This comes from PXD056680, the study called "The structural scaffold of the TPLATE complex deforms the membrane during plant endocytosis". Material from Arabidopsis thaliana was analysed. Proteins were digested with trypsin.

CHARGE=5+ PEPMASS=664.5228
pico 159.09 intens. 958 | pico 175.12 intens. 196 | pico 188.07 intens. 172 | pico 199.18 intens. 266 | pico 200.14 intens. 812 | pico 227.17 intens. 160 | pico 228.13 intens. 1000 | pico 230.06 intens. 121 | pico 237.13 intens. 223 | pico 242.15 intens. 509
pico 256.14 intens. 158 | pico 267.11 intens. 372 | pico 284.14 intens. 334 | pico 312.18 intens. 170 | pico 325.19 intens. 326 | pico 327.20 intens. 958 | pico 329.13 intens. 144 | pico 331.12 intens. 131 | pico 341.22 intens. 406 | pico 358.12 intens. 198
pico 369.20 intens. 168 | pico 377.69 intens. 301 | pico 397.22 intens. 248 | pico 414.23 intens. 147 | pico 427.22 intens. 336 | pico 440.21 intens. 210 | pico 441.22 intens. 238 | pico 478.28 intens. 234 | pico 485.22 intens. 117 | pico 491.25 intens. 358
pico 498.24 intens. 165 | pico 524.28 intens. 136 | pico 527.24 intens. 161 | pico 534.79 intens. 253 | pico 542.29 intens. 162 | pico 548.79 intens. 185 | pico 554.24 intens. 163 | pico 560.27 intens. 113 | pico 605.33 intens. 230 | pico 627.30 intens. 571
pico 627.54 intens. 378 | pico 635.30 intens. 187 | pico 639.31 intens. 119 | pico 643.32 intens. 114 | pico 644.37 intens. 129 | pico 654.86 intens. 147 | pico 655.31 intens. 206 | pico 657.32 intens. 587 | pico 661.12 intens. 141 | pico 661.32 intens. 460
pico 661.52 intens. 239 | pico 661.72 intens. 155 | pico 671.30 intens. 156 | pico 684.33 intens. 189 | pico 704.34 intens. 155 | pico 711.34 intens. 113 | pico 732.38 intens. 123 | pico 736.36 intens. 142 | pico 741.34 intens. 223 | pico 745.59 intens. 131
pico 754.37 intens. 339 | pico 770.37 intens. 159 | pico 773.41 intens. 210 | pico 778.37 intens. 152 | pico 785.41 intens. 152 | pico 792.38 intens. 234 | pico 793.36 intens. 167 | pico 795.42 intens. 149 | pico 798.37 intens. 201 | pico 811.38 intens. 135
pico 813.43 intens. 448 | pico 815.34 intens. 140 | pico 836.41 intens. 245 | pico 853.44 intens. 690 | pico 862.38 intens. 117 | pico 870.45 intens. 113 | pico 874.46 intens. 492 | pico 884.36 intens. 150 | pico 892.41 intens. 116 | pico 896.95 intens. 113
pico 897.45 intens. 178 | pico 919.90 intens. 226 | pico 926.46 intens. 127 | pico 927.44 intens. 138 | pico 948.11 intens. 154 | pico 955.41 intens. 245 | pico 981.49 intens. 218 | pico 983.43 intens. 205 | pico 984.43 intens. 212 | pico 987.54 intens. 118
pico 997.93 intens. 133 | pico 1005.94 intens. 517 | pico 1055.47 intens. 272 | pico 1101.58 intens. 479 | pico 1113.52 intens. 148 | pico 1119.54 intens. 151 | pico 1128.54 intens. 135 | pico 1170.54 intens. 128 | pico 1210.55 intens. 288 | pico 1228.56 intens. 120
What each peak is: y1 (175.12); y2 (369.20); y3 (498.24); y4 (684.33); y5 (798.37); y6 (984.43); y8 (1170.54); y9²⁺ (635.30); y13²⁺ (862.38); y14²⁺ (919.90); y15²⁺ (955.41); y16²⁺ (1005.94); y17²⁺ (1055.47); b2 (242.15); b3 (341.22); b4 (478.28); b7 (813.43); b9²⁺ (548.79); b10²⁺ (605.33); b11²⁺ (654.86); b7-H2O (795.42); b13-NH3²⁺ (732.38); precursor-NH3⁵⁺ (661.12); internal PWL (397.22); Imm-W (159.09); precursor-NH3⁵⁺ iso1 (661.32); precursor-NH3⁵⁺ iso2 (661.52); precursor-NH3⁵⁺ iso3 (661.72)
Proposed sequence: IQVHPTHPWLVTADDSDHVSVWNWEH[Carbamidomethyl]R
Confidence: tentative
Competing matches: IQVHPTHPWLVTADDSDH[Carbamidomethyl]VSVWNWEHR [doubtful]; IQVHPTHPWLVTADDSDHVSVWNWE[Carbamidomethyl]HR [doubtful]
The doubt is over which residue is modified.
Precursor neutral mass: 3317.578 Da